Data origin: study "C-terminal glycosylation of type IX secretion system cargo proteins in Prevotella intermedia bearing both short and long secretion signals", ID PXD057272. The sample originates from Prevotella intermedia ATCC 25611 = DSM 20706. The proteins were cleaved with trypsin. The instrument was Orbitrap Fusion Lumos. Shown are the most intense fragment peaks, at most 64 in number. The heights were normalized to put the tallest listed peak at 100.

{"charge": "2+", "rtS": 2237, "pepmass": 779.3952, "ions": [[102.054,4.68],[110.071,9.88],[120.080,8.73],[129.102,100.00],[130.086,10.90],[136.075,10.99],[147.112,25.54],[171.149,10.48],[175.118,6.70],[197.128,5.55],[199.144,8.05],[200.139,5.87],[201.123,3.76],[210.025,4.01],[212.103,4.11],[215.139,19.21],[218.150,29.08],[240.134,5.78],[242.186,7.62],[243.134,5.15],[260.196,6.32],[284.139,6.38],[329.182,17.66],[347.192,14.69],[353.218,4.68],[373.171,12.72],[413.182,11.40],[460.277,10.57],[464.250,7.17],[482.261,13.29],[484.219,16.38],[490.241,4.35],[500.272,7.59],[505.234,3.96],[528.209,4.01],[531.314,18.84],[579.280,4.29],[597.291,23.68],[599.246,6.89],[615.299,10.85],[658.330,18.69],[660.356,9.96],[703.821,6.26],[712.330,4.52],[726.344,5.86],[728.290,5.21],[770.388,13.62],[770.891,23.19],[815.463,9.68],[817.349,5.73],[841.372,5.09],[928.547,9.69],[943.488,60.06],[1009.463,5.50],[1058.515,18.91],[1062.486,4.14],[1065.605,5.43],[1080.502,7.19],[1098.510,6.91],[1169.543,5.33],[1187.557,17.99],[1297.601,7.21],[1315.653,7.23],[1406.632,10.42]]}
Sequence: Q(deam)LKEDPWEAIEAK [near certain, 99%]
Modifications: deamidation on Q1; Molecular formula: C70H108N16O24; Monoisotopic mass: 1556.7722 Da; Matched intensity: 77%; Cleavages seen: 10 of 12; Order not fixed by the main ion series: Q1-L2, P6-W7
Annotation: y1 147.11 | y2 218.15 | y3 347.19 | y4 460.28 | y5 531.31 | y6 660.36 | y8 943.49 | y9 1058.52 | y10 1187.56 | y11 1315.65 | y11 2+ 658.33 | b2 243.13 | b4 500.27 | b5 615.30 | b9 1098.51 | y1-H2O 129.10 | y1-NH3 130.09 | y2-H2O 200.14 | y2-NH3 201.12 | y3-H2O 329.18 | y10-H2O 1169.54 | b3-H2O 353.22 | b4-H2O 482.26 | b5-H2O 597.29 | b8-H2O 1009.46 | b8-H2O 2+ 505.23 | b9-H2O 1080.50 | a1 102.05 | a2 215.14 | precursor-H2O 2+ 770.39 | internal LK 242.19 | internal PW 284.14 | internal KED 373.17 | internal PWE 413.18 | internal PWEA 484.22 | internal EDPW 528.21 | internal PWEAIE 726.34 | precursor-H2O 2+ isotope 770.89